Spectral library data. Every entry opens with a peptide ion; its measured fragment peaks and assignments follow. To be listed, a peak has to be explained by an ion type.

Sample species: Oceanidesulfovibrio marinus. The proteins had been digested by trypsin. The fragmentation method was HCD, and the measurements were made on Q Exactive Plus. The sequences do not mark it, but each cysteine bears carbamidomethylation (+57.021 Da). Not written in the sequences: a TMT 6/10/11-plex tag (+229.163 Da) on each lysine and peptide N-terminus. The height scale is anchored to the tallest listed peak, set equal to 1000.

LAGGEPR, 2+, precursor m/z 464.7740
112.087/122 imm R-NH3
158.092/210 y1-NH3
175.119/936 y1
230.170/474 tag ion
255.144/319 y2-NH3
272.171/1000 y2
343.254/90 b1
528.333/97 b4
629.381/162 a5
657.376/572 b5
Confidence: 95%

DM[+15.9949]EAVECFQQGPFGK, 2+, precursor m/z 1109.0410
230.170/171 tag ion
317.202/48 a1
345.196/151 b1
376.275/99 y1
428.233/23 b2-CH4SO
433.296/177 y2
492.231/26 b2
557.275/59 b3-CH4SO
621.275/49 b3
628.313/72 b4-CH4SO
677.418/157 y4
692.311/55 b4
727.381/82 b5-CH4SO
734.439/281 y5
791.381/68 b5
845.470/37 y6-NH3
856.424/63 b6-CH4SO
862.498/70 y6
920.422/60 b6
973.527/27 y7-NH3
990.559/48 y7
1016.459/30 b7-CH4SO
1077.041/1000 precursor-CH4SO++
1080.453/26 b7
1100.036/41 precursor-H2O++
1100.531/97 precursor-NH3++
1137.625/44 y8
1163.526/27 b8-CH4SO
1227.518/19 b8
1291.578/32 b9-CH4SO
1297.656/63 y9
1355.579/32 b9
1419.640/41 b10-CH4SO
1426.698/70 y10
1476.665/25 b11-CH4SO
1483.638/38 b10
1525.767/27 y11
1540.655/12 b11
1541.666/15 b11 M+1
1596.802/41 y12
1720.783/13 b13-CH4SO
1808.886/16 y14-CH4SO
Confidence: 99%